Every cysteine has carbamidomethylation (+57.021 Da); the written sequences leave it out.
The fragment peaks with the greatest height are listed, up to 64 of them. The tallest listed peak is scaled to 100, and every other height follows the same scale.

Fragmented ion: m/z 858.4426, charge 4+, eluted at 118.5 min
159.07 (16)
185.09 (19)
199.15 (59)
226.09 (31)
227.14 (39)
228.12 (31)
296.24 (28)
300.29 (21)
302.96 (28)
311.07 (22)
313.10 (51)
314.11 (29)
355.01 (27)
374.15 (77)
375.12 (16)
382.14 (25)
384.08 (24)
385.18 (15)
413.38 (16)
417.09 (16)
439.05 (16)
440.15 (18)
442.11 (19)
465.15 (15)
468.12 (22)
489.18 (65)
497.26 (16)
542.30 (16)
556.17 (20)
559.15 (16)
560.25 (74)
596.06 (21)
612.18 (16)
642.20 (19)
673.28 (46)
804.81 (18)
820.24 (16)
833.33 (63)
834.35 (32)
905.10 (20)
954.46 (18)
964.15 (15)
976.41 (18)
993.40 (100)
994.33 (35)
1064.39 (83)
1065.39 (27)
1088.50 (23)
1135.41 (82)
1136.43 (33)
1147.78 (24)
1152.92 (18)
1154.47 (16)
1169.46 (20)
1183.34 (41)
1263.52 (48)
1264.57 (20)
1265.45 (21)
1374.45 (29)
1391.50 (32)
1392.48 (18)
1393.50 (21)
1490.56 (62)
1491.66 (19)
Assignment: LISVFSSPQELGASLAQLVVQQAACCLADAGAR (almost certain)
Mods: only the fixed ones
Chemical formula: C147H244N42O48S2
Monoisotopic mass: 3429.7385 Da
Precursor error: +0.8 ppm
Bond coverage: 13 of 32
Stretches of unproven order: S3-E10, L11-V19, L27-A28, G31-R33
Ions assigned:
159.07 (16) unassigned
185.09 (19) unassigned
199.15 (59) a2
226.09 (31) unassigned
227.14 (39) b2
228.12 (31) unassigned
296.24 (28) unassigned
300.29 (21) unassigned
302.96 (28) y3
311.07 (22) unassigned
313.10 (51) unassigned
314.11 (29) unassigned
355.01 (27) unassigned
374.15 (77) y4
375.12 (16) y4 isotope
382.14 (25) unassigned
384.08 (24) unassigned
385.18 (15) unassigned
413.38 (16) unassigned
417.09 (16) y8^2+
439.05 (16) unassigned
440.15 (18) unassigned
442.11 (19) unassigned
465.15 (15) unassigned
468.12 (22) unassigned
489.18 (65) y5
497.26 (16) y9^2+
542.30 (16) b5-H2O or y6-H2O
556.17 (20) unassigned
559.15 (16) unassigned
560.25 (74) y6 or b5
596.06 (21) unassigned
612.18 (16) unassigned
642.20 (19) unassigned
673.28 (46) y7
804.81 (18) unassigned
820.24 (16) unassigned
833.33 (63) y8
834.35 (32) y8 isotope
905.10 (20) unassigned
954.46 (18) unassigned
964.15 (15) unassigned
976.41 (18) y9-NH3
993.40 (100) y9
994.33 (35) y9 isotope
1064.39 (83) y10
1065.39 (27) y10 isotope
1088.50 (23) b10
1135.41 (82) y11
1136.43 (33) y11 isotope
1147.78 (24) unassigned
1152.92 (18) unassigned
1154.47 (16) unassigned
1169.46 (20) unassigned
1183.34 (41) unassigned
1263.52 (48) y12
1264.57 (20) y12 isotope
1265.45 (21) unassigned
1374.45 (29) y13-NH3
1391.50 (32) y13
1392.48 (18) y13 isotope
1393.50 (21) unassigned
1490.56 (62) y14
1491.66 (19) y14 isotope

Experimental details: The enzyme used for digestion was trypsin. Fragmentation type: HCD. Fragment m/z values are accurate only to about 0.5.